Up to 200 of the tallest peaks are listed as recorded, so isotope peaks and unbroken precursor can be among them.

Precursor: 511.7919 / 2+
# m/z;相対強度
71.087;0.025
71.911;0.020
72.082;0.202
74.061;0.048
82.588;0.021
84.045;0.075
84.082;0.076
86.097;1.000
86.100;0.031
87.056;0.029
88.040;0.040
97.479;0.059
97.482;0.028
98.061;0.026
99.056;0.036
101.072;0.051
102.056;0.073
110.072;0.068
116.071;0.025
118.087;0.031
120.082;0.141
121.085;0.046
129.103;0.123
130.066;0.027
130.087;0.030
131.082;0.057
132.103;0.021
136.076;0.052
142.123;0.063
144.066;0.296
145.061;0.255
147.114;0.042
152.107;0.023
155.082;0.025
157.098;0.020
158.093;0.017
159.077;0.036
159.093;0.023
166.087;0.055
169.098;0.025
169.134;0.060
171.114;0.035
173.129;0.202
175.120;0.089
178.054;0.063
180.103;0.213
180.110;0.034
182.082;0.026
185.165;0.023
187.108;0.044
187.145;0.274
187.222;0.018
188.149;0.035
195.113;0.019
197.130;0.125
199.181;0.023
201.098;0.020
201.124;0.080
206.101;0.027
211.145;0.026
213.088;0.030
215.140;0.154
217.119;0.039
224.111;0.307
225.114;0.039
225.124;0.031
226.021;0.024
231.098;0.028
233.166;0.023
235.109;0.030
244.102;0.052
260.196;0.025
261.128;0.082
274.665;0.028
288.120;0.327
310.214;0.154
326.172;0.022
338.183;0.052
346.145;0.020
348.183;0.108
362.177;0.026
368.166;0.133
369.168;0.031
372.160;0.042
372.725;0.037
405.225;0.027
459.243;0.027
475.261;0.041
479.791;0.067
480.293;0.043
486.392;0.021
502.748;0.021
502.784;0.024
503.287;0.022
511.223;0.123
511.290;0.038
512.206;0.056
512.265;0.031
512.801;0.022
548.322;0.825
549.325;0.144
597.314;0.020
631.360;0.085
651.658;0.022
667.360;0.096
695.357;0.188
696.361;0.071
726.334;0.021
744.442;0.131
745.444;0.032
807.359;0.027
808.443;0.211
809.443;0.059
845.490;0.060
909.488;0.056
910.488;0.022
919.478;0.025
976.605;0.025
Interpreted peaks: {"86.097": "Imm-L/I", "548.322": "y4", "187.145": "a2", "808.443": "y6", "695.357": "y5", "310.214": "b3-H2O", "215.140": "b2", "549.325": "y4 13C", "744.442": "y6-CH4SO", "197.130": "b2-H2O", "348.183": "y5²⁺", "175.120": "y1", "631.360": "y5-CH4SO", "696.361": "y5 13C", "479.791": "prec-CH4SO²⁺", "809.443": "y6 13C", "136.076": "Imm-Y", "338.183": "y2", "74.061": "a1", "480.293": "prec-CH4SO²⁺ 13C", "475.261": "b4", "188.149": "a2 13C", "745.444": "y6-CH4SO 13C", "274.665": "y4²⁺", "502.784": "prec-H2O²⁺", "503.287": "prec-H2O²⁺ 13C", "158.093": "y1-NH3"}
Peptide call: TLLM[Oxidation]LPYR
Confidence in the match: probable
Other contenders: nothing close
Modified residues: oxidation on M4
Observed mass: 1021.569 Da
Order taken from the database: T1-L2, L5-P6

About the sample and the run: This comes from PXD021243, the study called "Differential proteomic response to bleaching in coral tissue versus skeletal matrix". Recorded for this sample: organism: Montipora capitata; material: skeletal matrix; treatment: non-bleached. Cleaved with trypsin. Precursors were fragmented using HCD; instrument: Q Exactive.